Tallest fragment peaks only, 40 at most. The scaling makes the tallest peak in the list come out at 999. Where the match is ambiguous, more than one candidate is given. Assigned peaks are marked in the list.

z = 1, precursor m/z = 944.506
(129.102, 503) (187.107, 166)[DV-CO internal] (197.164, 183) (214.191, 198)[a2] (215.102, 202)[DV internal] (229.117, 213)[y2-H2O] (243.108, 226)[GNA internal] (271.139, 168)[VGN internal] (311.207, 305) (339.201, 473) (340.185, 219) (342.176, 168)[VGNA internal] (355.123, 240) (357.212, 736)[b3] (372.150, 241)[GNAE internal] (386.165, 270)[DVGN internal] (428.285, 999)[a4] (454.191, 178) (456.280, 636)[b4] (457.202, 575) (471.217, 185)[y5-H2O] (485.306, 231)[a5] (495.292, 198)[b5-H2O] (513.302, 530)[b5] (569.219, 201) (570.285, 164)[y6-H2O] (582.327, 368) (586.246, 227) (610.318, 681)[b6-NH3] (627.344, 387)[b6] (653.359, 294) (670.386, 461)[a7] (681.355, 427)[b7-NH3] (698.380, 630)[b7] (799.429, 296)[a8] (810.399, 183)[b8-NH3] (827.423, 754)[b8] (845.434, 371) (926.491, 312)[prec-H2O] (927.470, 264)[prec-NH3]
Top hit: KLDVGNAEV
Estimated confidence: almost certain
PTMs: none
Monoisotopic mass: 943.4975 Da
Intensity explained: 71%
Bonds covered: 6 of 8
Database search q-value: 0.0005
Source protein: B-cell receptor-associated protein 31 (BCAP31, P51572)
Location: 167-175
Measured neutral mass: 943.499 Da

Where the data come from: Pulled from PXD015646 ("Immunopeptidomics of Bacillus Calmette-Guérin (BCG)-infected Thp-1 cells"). Experimental condition: organism: Homo sapiens infected with Mycobacterium bovis BCG; strain: THP-1; material: macrophage-like cells (PMA-differentiated); treatment: infection with BCG-GFP; extract: HLA class I-bound peptides (W6/32 immunoprecipitation); fraction: pooled even HPLC fractions. Digestion: none; peptides measured without protease treatment. MS/MS acquired on Orbitrap Fusion Lumos.